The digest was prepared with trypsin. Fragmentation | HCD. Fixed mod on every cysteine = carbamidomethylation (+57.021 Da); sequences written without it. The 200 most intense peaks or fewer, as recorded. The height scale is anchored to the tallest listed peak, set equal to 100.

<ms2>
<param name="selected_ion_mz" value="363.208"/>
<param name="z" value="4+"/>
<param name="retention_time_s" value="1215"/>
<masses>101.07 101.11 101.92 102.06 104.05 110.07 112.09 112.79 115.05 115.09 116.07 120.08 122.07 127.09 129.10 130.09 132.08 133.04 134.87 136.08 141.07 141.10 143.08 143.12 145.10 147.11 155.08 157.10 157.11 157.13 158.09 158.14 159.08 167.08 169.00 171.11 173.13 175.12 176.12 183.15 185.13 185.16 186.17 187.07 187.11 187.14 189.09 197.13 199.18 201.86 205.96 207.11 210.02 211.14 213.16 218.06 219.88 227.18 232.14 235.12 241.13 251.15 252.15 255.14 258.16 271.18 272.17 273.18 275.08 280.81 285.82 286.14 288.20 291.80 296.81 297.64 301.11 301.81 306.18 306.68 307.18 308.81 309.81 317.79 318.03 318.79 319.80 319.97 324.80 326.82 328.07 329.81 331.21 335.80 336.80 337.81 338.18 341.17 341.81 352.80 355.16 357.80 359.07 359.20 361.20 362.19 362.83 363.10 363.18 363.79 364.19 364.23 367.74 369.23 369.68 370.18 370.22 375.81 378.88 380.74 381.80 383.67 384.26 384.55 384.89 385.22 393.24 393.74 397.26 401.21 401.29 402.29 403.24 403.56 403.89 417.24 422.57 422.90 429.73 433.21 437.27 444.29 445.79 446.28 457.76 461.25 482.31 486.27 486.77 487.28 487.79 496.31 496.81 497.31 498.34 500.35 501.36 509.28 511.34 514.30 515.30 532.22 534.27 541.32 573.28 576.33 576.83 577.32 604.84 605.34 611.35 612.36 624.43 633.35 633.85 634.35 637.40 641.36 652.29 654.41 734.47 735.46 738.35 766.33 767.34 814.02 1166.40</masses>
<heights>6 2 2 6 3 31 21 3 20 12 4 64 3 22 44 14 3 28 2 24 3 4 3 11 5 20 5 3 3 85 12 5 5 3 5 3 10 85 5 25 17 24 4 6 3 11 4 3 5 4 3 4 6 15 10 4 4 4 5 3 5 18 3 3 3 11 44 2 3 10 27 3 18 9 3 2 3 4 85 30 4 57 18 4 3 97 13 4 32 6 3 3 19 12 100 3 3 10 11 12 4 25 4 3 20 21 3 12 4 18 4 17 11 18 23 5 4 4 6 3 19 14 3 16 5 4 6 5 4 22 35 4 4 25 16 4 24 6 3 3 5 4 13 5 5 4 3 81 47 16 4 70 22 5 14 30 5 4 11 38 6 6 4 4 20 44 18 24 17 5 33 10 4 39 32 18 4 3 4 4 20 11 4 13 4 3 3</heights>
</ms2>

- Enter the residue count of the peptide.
  Residue count: 13.

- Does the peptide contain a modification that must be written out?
  No, none to report.

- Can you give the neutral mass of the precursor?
  1448.803 Da, obtained as 4 × (m/z − 1.00728).

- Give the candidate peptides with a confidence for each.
  ALGGCTRPHVILR (firm)

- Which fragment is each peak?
  y_1: 175.12
y_2: 288.20
y_3: 401.29
y_4: 500.35
y_6: 734.47
y_6(2+): 367.74
y_7(2+): 445.79
y_8(2+): 496.31
y_8(3+): 331.21
y_9(2+): 576.33
y_9(3+): 384.55
y_10(2+): 604.84
y_10(3+): 403.56
y_11(2+): 633.35
y_11(3+): 422.57
b_2: 185.13
y_1-18: 157.11
y_1-17: 158.09
y_2-17: 271.18
y_3-17: 384.26
y_7-17(2+): 437.27
a_2: 157.13
internal GGC: 275.08
imm(H): 110.07
imm(R-17): 112.09
imm(C(cam)): 133.04
a_2 13C: 158.14
y_1 13C: 176.12
y_9(3+) 13C: 384.89
y_9(3+) 13C2: 385.22
y_3 13C: 402.29
y_10(3+) 13C: 403.89
y_11(3+) 13C: 422.90
y_8(2+) 13C: 496.81
y_8(2+) 13C2: 497.31
y_4 13C: 501.36
y_9(2+) 13C: 576.83
y_10(2+) 13C: 605.34
y_11(2+) 13C: 633.85
y_11(2+) 13C2: 634.35

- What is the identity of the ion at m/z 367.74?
  m/z 367.74 corresponds to y_6(2+), i.e. the last 6 residues (PHVILR), charge 2+.